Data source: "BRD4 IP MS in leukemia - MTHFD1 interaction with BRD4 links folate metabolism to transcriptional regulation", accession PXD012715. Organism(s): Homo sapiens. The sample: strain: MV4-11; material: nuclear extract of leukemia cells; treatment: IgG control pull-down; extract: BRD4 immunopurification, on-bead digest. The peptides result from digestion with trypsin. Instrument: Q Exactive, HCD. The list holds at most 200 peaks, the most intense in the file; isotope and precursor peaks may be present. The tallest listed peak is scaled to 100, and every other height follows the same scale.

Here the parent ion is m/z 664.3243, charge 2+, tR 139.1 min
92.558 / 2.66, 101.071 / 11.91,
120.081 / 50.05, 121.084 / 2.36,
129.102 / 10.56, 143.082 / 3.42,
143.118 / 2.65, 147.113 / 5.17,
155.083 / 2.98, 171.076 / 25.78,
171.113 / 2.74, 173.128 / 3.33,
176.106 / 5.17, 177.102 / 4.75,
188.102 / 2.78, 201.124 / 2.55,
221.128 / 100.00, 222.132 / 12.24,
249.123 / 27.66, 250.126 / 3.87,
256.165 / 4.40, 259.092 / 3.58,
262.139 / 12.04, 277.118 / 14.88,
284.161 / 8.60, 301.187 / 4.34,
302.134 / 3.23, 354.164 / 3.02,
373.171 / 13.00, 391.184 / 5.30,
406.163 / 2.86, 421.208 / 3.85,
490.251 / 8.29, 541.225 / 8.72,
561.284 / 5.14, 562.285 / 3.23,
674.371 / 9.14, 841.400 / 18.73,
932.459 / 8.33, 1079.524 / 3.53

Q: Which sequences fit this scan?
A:
#1 TFFEELAVEDK (0.99)

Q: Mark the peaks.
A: 120.081 -> Imm-F; 121.084 -> Imm-F M+1; 129.102 -> y1-H2O; 143.118 -> internal-AV-CO; 147.113 -> y1; 171.113 -> internal-AV; 221.128 -> a2; 222.132 -> a2 M+1; 249.123 -> b2; 250.126 -> b2 M+1; 259.092 -> internal-EE; 262.139 -> y2; 277.118 -> internal-FE; 373.171 -> y3-H2O; 391.184 -> y3; 406.163 -> internal-FEE; 490.251 -> y4; 561.284 -> y5; 562.285 -> y5 M+1; 674.371 -> y6; 932.459 -> y8; 1079.524 -> y9

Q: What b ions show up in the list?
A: b2.